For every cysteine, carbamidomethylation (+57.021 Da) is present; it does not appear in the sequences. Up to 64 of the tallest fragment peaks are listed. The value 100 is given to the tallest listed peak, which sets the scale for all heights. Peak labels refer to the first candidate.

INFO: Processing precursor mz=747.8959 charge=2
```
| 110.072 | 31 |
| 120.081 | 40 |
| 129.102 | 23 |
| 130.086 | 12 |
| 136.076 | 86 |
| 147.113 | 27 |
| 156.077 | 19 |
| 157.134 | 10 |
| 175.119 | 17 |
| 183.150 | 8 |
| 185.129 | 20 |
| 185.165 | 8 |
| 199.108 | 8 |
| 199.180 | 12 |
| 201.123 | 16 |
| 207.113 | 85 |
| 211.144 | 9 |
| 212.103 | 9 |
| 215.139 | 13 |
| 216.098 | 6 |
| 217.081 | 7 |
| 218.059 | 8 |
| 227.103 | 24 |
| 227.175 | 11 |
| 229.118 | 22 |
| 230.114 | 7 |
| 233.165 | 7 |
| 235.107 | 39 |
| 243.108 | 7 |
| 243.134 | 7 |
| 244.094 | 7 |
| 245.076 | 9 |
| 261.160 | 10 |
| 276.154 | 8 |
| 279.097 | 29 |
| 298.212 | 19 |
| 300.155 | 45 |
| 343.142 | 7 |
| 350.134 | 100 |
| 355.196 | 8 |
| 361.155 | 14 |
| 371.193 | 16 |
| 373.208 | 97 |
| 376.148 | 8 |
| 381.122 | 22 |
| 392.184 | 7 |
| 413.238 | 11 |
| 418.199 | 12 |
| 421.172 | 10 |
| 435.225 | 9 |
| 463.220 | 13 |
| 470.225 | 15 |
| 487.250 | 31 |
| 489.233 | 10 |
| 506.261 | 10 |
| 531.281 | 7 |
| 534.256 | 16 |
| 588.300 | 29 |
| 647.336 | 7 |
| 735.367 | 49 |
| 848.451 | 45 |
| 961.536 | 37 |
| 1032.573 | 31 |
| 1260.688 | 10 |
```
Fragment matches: y1 +K 147.113; y2 +E 276.154; y3 +P 373.208; y4 +N 487.250; y5 +T 588.300; y6 +F 735.367; y7 +L 848.451; y8 +L 961.536; y9 +A 1032.573; y11 +DL 1260.688; b2 +AY 235.107; b3 +D 350.134; b4 +L 463.220; b5 +A 534.256; b6 +L 647.336; y1-H2O 129.102; y1-NH3 130.086; y3-H2O 355.196; y4-NH3 470.225; a2 207.113; a4 435.225; a5 506.261; int LA-CO 157.134; int LA 185.129; int PE-CO 199.108; int LL-CO 199.180; int DL-CO 201.123; int NP 212.103; int TN 216.098; int PE 227.103; int LL 227.175; int DL 229.118; int LF-CO 233.165; int LF 261.160; int YD 279.097; int LAL 298.212; int DLA 300.155; int YDL 392.184; int DLAL 413.238; immonium F 120.081; immonium Y 136.076
First choice: AYDLALLFTNPEK (prob. 99%)
Elemental formula: C70H107N15O21
Mass error: +0.4 ppm
Matched intensity: 81%
Bonds covered: 11 of 12
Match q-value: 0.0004
Neutral mass: 1493.777 Da
Order taken from the database: A1-Y2

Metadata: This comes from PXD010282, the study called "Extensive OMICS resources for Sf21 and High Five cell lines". Organisms in this study: Spodoptera frugiperda and Trichoplusia ni. The digest was prepared with trypsin. The peak lists were processed by MaxQuant, which moves fragments of known charge to their 1+ m/z.